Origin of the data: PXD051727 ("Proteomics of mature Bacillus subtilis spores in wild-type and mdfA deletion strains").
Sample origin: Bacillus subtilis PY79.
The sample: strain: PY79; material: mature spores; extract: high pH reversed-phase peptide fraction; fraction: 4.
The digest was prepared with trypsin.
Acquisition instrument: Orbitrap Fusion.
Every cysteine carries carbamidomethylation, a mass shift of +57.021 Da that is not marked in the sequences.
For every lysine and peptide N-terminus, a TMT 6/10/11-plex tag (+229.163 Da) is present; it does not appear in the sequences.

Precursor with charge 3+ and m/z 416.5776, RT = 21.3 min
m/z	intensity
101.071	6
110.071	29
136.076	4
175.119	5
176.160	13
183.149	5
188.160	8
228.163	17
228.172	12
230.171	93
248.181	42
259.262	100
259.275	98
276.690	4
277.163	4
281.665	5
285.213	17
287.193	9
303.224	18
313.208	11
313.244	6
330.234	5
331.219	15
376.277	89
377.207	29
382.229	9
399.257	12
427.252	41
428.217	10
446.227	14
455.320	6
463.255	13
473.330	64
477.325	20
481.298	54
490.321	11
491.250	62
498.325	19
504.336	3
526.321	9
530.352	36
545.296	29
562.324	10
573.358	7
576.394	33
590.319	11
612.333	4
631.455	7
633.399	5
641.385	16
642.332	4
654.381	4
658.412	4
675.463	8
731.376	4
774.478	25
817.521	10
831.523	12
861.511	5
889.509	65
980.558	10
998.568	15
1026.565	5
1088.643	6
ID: M[Oxidation]NVQGPK
Est. probability: 0.99
Modified residues: oxidation on M1; Elemental formula: C48[13C]8H96N12[15N]2O15S; Calculated mass: 1246.7109 Da; Precursor error: +0.0 ppm; Matched intensity: 37%; Neutral mass: 1246.711 Da; Residues whose order the peaks leave open: none
Assigned peaks: y1+ (376.277); y2+ (473.330); y3+ (530.352); y4+ (658.412); b1+ (377.207); b2+ (491.250); b3+ (590.319); y2-H2O+ (455.320); y4-NH3+ (641.385); b2-CH4SO+ (427.252); b3-CH4SO+ (526.321); b4-CH4SO+ (654.381); a2+ (463.255); a3+ (562.324); imm(Q) (101.071); intact tag (230.171)